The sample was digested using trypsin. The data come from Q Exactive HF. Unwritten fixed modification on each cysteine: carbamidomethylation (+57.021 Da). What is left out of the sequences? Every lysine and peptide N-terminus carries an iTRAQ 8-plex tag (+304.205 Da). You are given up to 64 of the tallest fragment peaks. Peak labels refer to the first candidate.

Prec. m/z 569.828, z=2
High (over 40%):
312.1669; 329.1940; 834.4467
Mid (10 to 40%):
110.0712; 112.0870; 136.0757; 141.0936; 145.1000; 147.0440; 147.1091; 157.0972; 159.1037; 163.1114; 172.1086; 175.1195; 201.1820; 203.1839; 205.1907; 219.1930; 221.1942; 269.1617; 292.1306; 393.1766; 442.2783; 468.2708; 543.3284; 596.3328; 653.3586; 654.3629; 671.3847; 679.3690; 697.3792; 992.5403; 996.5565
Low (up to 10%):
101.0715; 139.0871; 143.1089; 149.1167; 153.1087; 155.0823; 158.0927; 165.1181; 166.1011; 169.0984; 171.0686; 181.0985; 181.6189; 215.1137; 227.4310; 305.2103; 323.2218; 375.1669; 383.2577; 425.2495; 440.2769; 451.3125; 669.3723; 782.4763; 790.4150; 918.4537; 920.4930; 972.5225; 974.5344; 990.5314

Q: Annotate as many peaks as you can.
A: 175.1195 -> y1 +R | 329.1940 -> y3 +PG | 442.2783 -> y4 +L | 543.3284 -> y5 +T | 671.3847 -> y6 +Q | 468.2708 -> b1 +Y | 596.3328 -> b2 +Q | 697.3792 -> b3 +T | 158.0927 -> y1-NH3 | 215.1137 -> y2-NH3 | 312.1669 -> y3-NH3 | 425.2495 -> y4-NH3 | 654.3629 -> y6-NH3 | 679.3690 -> b3-H2O | 440.2769 -> a1 | 101.0715 -> immonium Q | 112.0870 -> immonium R-NH3 | 136.0757 -> immonium Y

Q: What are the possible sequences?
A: YQTLPGR
Reliability: strong

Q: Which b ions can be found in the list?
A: b1, b2 and b3.

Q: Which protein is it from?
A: Pleckstrin homology domain-containing family A member 7 (PLEKHA7, A0A452EGM9), residues 1047 to 1053; it is shared, with other genes numbering 6.

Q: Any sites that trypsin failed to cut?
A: Missed sites: 0.

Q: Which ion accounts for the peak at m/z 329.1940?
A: mz=329.1940; ion=y3; description=the last 3 residues (PGR), charge 1+